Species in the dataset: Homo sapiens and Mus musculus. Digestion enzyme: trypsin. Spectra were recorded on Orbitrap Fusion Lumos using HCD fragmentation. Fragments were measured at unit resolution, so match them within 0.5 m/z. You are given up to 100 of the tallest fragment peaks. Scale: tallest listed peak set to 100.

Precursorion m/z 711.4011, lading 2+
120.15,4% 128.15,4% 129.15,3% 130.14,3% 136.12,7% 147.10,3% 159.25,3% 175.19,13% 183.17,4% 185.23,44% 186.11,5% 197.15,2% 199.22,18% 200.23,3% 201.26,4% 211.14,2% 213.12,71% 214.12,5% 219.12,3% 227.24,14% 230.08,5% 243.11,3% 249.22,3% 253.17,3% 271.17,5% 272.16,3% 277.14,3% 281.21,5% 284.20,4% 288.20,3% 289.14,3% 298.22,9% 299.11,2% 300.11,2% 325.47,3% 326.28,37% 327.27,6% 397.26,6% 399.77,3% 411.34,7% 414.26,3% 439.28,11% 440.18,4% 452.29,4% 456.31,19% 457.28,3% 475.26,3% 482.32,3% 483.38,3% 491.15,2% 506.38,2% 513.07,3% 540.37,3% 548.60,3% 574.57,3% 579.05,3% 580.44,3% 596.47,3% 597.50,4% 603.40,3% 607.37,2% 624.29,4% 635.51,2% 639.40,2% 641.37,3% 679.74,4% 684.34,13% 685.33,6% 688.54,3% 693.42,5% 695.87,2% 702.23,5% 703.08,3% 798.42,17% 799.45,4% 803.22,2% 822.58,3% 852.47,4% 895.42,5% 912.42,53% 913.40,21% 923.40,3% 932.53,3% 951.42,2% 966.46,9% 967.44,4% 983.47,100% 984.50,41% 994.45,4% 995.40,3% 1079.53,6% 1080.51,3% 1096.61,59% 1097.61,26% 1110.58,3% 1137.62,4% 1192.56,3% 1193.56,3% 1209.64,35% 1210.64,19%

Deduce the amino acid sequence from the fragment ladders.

Precursor m/z 711.4011 at 2+ works out to 1420.788 Da neutral mass.

y ladder (C-terminus first), start = water + proton (19.018):
y1 175.19: +156.17 = R
y2 288.20: +113.01 = L/I
y4 456.31: +168.11 = possibly A + P (order not shown)
y5 684.34: +228.03 = C(+125.05)
y6 798.42: +114.08 = N
y7 912.42: +114.00 = N
y8 983.47: +71.05 = A
y9 1096.61: +113.14 = L/I
y10 1209.64: +113.03 = L/I
Whole peptide (MH+) minus the last y ion: 212.15 = possibly D + P, or L/I + V (order not shown)

b series (read from the N-terminus; start 1.007, a proton):
b2 213.12: +212.11 = possibly D + P, or L/I + V (order not shown)
b3 326.28: +113.16 = L/I
b? 966.46: +640.18 = a gap of unknown composition

From these steps alone: <gap 212.11>LLANNC[Nethylmaleimide]<gap 168.11>LR. I and L are not distinguished.

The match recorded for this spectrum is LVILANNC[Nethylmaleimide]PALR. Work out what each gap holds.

212.11: LV, 212.152 by calculation
168.11: PA, 168.090 by calculation
Calculated mass 1420.786 Da; observed 1420.788 Da.

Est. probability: 99%
Matched peaks: y1 = 175.19 | a2 = 185.23 | b2 = 213.12 | y2-NH3 = 271.17 | y2 = 288.20 | a3 = 298.22 | b3 = 326.28 | a4 = 411.34 | b4 or y4-NH3 = 439.28 | y4 = 456.31 | y4 13C = 457.28 | a5 = 482.32 | b6-NH3 = 607.37 | y5 = 684.34 | y5 13C = 685.33 | y6 = 798.42 | y6 13C = 799.45 | y7-NH3 = 895.42 | y7 = 912.42 | y7 13C = 913.40 | b8 = 966.46 | b8 13C = 967.44 | y8 = 983.47 | y8 13C = 984.50 | y9-NH3 = 1079.53 | y9-NH3 13C = 1080.51 | y9 = 1096.61 | y9 13C = 1097.61 | y10 = 1209.64 | y10 13C = 1210.64